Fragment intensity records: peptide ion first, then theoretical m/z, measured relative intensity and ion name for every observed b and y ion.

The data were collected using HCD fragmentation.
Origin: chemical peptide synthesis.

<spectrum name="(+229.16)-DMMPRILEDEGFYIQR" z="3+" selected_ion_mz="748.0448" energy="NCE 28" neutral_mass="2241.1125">
<msms>
  <peak mz="175.119" intensity="270" assignment="y1"/>
  <peak mz="303.178" intensity="30" assignment="y2"/>
  <peak mz="345.197" intensity="200" assignment="b1"/>
  <peak mz="416.262" intensity="20" assignment="y3"/>
  <peak mz="430.720" intensity="150" assignment="b5++"/>
  <peak mz="476.238" intensity="30" assignment="b2"/>
  <peak mz="543.804" intensity="30" assignment="b7++"/>
  <peak mz="579.325" intensity="30" assignment="y4"/>
  <peak mz="607.278" intensity="100" assignment="b3"/>
  <peak mz="608.325" intensity="170" assignment="b8++"/>
  <peak mz="665.838" intensity="1000" assignment="b9++"/>
  <peak mz="726.393" intensity="80" assignment="y5"/>
  <peak mz="730.360" intensity="230" assignment="b10++"/>
  <peak mz="758.870" intensity="70" assignment="b11++"/>
  <peak mz="783.415" intensity="170" assignment="y6"/>
  <peak mz="818.428" intensity="90" assignment="y13++"/>
  <peak mz="832.405" intensity="160" assignment="b12++"/>
  <peak mz="883.948" intensity="20" assignment="y14++"/>
  <peak mz="912.457" intensity="320" assignment="y7"/>
  <peak mz="913.936" intensity="170" assignment="b13++"/>
  <peak mz="949.469" intensity="130" assignment="y15++"/>
  <peak mz="1027.484" intensity="70" assignment="y8"/>
  <peak mz="1034.508" intensity="110" assignment="b15++"/>
  <peak mz="1156.527" intensity="50" assignment="y9"/>
  <peak mz="1382.695" intensity="30" assignment="y11"/>
</msms>
</spectrum>

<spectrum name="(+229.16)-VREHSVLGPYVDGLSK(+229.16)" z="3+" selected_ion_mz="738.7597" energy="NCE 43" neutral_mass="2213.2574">
<msms>
  <peak mz="243.174" intensity="70" assignment="b2++"/>
  <peak mz="307.695" intensity="140" assignment="b3++"/>
  <peak mz="329.239" intensity="330" assignment="b1"/>
  <peak mz="374.724" intensity="50" assignment="y5++"/>
  <peak mz="376.224" intensity="330" assignment="b4++"/>
  <peak mz="376.276" intensity="1000" assignment="y1"/>
  <peak mz="419.740" intensity="860" assignment="b5++"/>
  <peak mz="463.308" intensity="770" assignment="y2"/>
  <peak mz="469.274" intensity="380" assignment="b6++"/>
  <peak mz="485.340" intensity="210" assignment="b2"/>
  <peak mz="525.817" intensity="160" assignment="b7++"/>
  <peak mz="554.327" intensity="380" assignment="b8++"/>
  <peak mz="576.392" intensity="170" assignment="y3"/>
  <peak mz="602.854" intensity="70" assignment="b9++"/>
  <peak mz="614.382" intensity="160" assignment="b3"/>
  <peak mz="633.413" intensity="650" assignment="y4"/>
  <peak mz="684.385" intensity="50" assignment="b10++"/>
  <peak mz="732.419" intensity="40" assignment="y12++"/>
  <peak mz="748.440" intensity="360" assignment="y5"/>
  <peak mz="751.441" intensity="150" assignment="b4"/>
  <peak mz="791.433" intensity="100" assignment="b12++"/>
  <peak mz="838.473" intensity="230" assignment="b5"/>
  <peak mz="847.509" intensity="110" assignment="y6"/>
  <peak mz="937.542" intensity="190" assignment="b6"/>
  <peak mz="1050.626" intensity="80" assignment="b7"/>
  <peak mz="1107.625" intensity="110" assignment="y8"/>
</msms>
</spectrum>

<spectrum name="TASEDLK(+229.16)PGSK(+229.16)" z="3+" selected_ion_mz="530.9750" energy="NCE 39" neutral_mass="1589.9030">
<msms>
  <peak mz="173.092" intensity="210" assignment="b2"/>
  <peak mz="260.124" intensity="50" assignment="b3"/>
  <peak mz="309.195" intensity="150" assignment="y4++"/>
  <peak mz="376.276" intensity="90" assignment="y1"/>
  <peak mz="463.308" intensity="70" assignment="y2"/>
  <peak mz="487.824" intensity="230" assignment="y5++"/>
  <peak mz="504.194" intensity="20" assignment="b5"/>
  <peak mz="520.329" intensity="180" assignment="y3"/>
  <peak mz="544.366" intensity="160" assignment="y6++"/>
  <peak mz="601.879" intensity="120" assignment="y7++"/>
  <peak mz="617.382" intensity="1000" assignment="y4"/>
  <peak mz="666.400" intensity="60" assignment="y8++"/>
  <peak mz="709.916" intensity="260" assignment="y9++"/>
  <peak mz="745.435" intensity="20" assignment="y10++"/>
  <peak mz="974.536" intensity="20" assignment="b7"/>
</msms>
</spectrum>

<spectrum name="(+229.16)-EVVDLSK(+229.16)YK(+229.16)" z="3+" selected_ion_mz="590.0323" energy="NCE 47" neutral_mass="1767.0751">
<msms>
  <peak mz="359.213" intensity="1000" assignment="b1"/>
  <peak mz="376.276" intensity="390" assignment="y1"/>
  <peak mz="448.802" intensity="20" assignment="y3++"/>
  <peak mz="458.281" intensity="500" assignment="b2"/>
  <peak mz="492.318" intensity="20" assignment="y4++"/>
  <peak mz="539.339" intensity="290" assignment="y2"/>
  <peak mz="548.860" intensity="100" assignment="y5++"/>
  <peak mz="557.350" intensity="170" assignment="b3"/>
  <peak mz="606.374" intensity="30" assignment="y6++"/>
  <peak mz="615.379" intensity="30" assignment="b7++"/>
  <peak mz="655.908" intensity="30" assignment="y7++"/>
  <peak mz="672.377" intensity="640" assignment="b4"/>
  <peak mz="705.442" intensity="20" assignment="y8++"/>
  <peak mz="785.461" intensity="110" assignment="b5"/>
  <peak mz="872.493" intensity="70" assignment="b6"/>
  <peak mz="896.597" intensity="10" assignment="y3"/>
  <peak mz="983.629" intensity="30" assignment="y4"/>
  <peak mz="1096.713" intensity="10" assignment="y5"/>
  <peak mz="1211.740" intensity="30" assignment="y6"/>
</msms>
</spectrum>

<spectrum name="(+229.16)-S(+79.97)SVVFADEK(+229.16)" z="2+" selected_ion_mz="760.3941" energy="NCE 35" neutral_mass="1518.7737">
<msms>
  <peak mz="376.276" intensity="480" assignment="y1"/>
  <peak mz="397.169" intensity="260" assignment="b1"/>
  <peak mz="484.201" intensity="40" assignment="b2"/>
  <peak mz="505.318" intensity="1000" assignment="y2"/>
  <peak mz="583.269" intensity="170" assignment="b3"/>
  <peak mz="620.345" intensity="290" assignment="y3"/>
  <peak mz="682.337" intensity="180" assignment="b4"/>
  <peak mz="691.382" intensity="330" assignment="y4"/>
  <peak mz="829.406" intensity="70" assignment="b5"/>
  <peak mz="838.451" intensity="490" assignment="y5"/>
  <peak mz="900.443" intensity="30" assignment="b6"/>
  <peak mz="937.519" intensity="310" assignment="y6"/>
  <peak mz="1015.470" intensity="90" assignment="b7"/>
  <peak mz="1036.588" intensity="100" assignment="y7"/>
  <peak mz="1123.620" intensity="170" assignment="y8"/>
</msms>
</spectrum>

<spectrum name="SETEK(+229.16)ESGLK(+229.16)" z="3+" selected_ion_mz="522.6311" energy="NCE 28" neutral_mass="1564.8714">
<msms>
  <peak mz="217.082" intensity="490" assignment="b2"/>
  <peak mz="318.130" intensity="100" assignment="b3"/>
  <peak mz="376.276" intensity="670" assignment="y1"/>
  <peak mz="402.719" intensity="340" assignment="b5++"/>
  <peak mz="467.240" intensity="240" assignment="b6++"/>
  <peak mz="489.360" intensity="270" assignment="y2"/>
  <peak mz="510.756" intensity="130" assignment="b7++"/>
  <peak mz="539.267" intensity="80" assignment="b8++"/>
  <peak mz="546.381" intensity="1000" assignment="y3"/>
  <peak mz="560.361" intensity="460" assignment="y6++"/>
  <peak mz="624.882" intensity="350" assignment="y7++"/>
  <peak mz="633.413" intensity="830" assignment="y4"/>
  <peak mz="675.406" intensity="610" assignment="y8++"/>
  <peak mz="762.456" intensity="330" assignment="y5"/>
  <peak mz="804.430" intensity="90" assignment="b5"/>
  <peak mz="1077.526" intensity="50" assignment="b8"/>
</msms>
</spectrum>

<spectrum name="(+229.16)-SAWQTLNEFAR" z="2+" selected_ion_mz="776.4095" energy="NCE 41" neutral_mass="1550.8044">
<msms>
  <peak mz="175.119" intensity="1000" assignment="y1"/>
  <peak mz="246.156" intensity="160" assignment="y2"/>
  <peak mz="317.202" intensity="750" assignment="b1"/>
  <peak mz="388.239" intensity="850" assignment="b2"/>
  <peak mz="393.224" intensity="610" assignment="y3"/>
  <peak mz="522.267" intensity="120" assignment="y4"/>
  <peak mz="574.319" intensity="620" assignment="b3"/>
  <peak mz="636.310" intensity="150" assignment="y5"/>
  <peak mz="702.377" intensity="680" assignment="b4"/>
  <peak mz="749.394" intensity="170" assignment="y6"/>
  <peak mz="803.425" intensity="530" assignment="b5"/>
  <peak mz="850.442" intensity="190" assignment="y7"/>
  <peak mz="916.509" intensity="140" assignment="b6"/>
  <peak mz="978.500" intensity="170" assignment="y8"/>
  <peak mz="1030.552" intensity="150" assignment="b7"/>
  <peak mz="1159.594" intensity="80" assignment="b8"/>
  <peak mz="1164.580" intensity="150" assignment="y9"/>
  <peak mz="1235.617" intensity="140" assignment="y10"/>
  <peak mz="1306.663" intensity="20" assignment="b9"/>
</msms>
</spectrum>

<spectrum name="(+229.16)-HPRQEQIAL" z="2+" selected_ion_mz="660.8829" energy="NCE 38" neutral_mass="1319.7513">
<msms>
  <peak mz="132.102" intensity="80" assignment="y1"/>
  <peak mz="203.139" intensity="130" assignment="y2"/>
  <peak mz="367.229" intensity="690" assignment="b1"/>
  <peak mz="374.724" intensity="30" assignment="b4++"/>
  <peak mz="439.246" intensity="560" assignment="b5++"/>
  <peak mz="464.282" intensity="20" assignment="b2"/>
  <peak mz="503.275" intensity="1000" assignment="b6++"/>
  <peak mz="559.817" intensity="470" assignment="b7++"/>
  <peak mz="595.336" intensity="440" assignment="b8++"/>
  <peak mz="620.383" intensity="130" assignment="b3"/>
  <peak mz="748.442" intensity="60" assignment="b4"/>
  <peak mz="857.484" intensity="40" assignment="y7"/>
  <peak mz="877.484" intensity="70" assignment="b5"/>
  <peak mz="954.537" intensity="590" assignment="y8"/>
  <peak mz="1005.543" intensity="140" assignment="b6"/>
  <peak mz="1118.627" intensity="40" assignment="b7"/>
</msms>
</spectrum>

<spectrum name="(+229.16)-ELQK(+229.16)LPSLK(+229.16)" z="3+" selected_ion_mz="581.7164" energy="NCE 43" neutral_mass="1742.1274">
<msms>
  <peak mz="337.226" intensity="30" assignment="y4++"/>
  <peak mz="359.213" intensity="710" assignment="b1"/>
  <peak mz="376.276" intensity="530" assignment="y1"/>
  <peak mz="472.297" intensity="280" assignment="b2"/>
  <peak mz="479.310" intensity="760" assignment="b4++"/>
  <peak mz="489.360" intensity="180" assignment="y2"/>
  <peak mz="535.852" intensity="330" assignment="b5++"/>
  <peak mz="576.392" intensity="180" assignment="y3"/>
  <peak mz="584.379" intensity="30" assignment="b6++"/>
  <peak mz="600.355" intensity="270" assignment="b3"/>
  <peak mz="627.895" intensity="120" assignment="b7++"/>
  <peak mz="636.426" intensity="50" assignment="y7++"/>
  <peak mz="673.445" intensity="1000" assignment="y4"/>
  <peak mz="684.437" intensity="20" assignment="b8++"/>
  <peak mz="692.968" intensity="100" assignment="y8++"/>
  <peak mz="786.529" intensity="170" assignment="y5"/>
  <peak mz="957.613" intensity="50" assignment="b4"/>
  <peak mz="1070.697" intensity="10" assignment="b5"/>
</msms>
</spectrum>

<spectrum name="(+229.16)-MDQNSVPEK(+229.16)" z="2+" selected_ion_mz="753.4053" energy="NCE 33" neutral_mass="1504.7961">
<msms>
  <peak mz="361.211" intensity="100" assignment="b1"/>
  <peak mz="376.276" intensity="260" assignment="y1"/>
  <peak mz="476.238" intensity="400" assignment="b2"/>
  <peak mz="505.318" intensity="30" assignment="y2"/>
  <peak mz="602.371" intensity="1000" assignment="y3"/>
  <peak mz="604.296" intensity="90" assignment="b3"/>
  <peak mz="701.440" intensity="80" assignment="y4"/>
  <peak mz="718.339" intensity="120" assignment="b4"/>
  <peak mz="788.472" intensity="80" assignment="y5"/>
  <peak mz="805.371" intensity="260" assignment="b5"/>
  <peak mz="902.514" intensity="60" assignment="y6"/>
  <peak mz="904.440" intensity="450" assignment="b6"/>
  <peak mz="1030.573" intensity="120" assignment="y7"/>
  <peak mz="1130.535" intensity="60" assignment="b8"/>
  <peak mz="1145.600" intensity="60" assignment="y8"/>
</msms>
</spectrum>

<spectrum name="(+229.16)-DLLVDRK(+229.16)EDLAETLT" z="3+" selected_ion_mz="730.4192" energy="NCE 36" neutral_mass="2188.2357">
<msms>
  <peak mz="120.066" intensity="454" assignment="y1"/>
  <peak mz="233.150" intensity="454" assignment="y2"/>
  <peak mz="345.197" intensity="682" assignment="b1"/>
  <peak mz="458.281" intensity="273" assignment="b2"/>
  <peak mz="471.285" intensity="136" assignment="b6++"/>
  <peak mz="571.365" intensity="364" assignment="b3"/>
  <peak mz="647.361" intensity="1000" assignment="y6"/>
  <peak mz="670.434" intensity="136" assignment="b4"/>
  <peak mz="702.898" intensity="227" assignment="y10++"/>
  <peak mz="714.435" intensity="91" assignment="b8++"/>
  <peak mz="771.948" intensity="500" assignment="b9++"/>
  <peak mz="785.461" intensity="409" assignment="b5"/>
  <peak mz="828.490" intensity="136" assignment="b10++"/>
  <peak mz="864.009" intensity="182" assignment="b11++"/>
  <peak mz="923.030" intensity="91" assignment="y14++"/>
  <peak mz="928.530" intensity="500" assignment="b12++"/>
  <peak mz="979.054" intensity="227" assignment="b13++"/>
</msms>
</spectrum>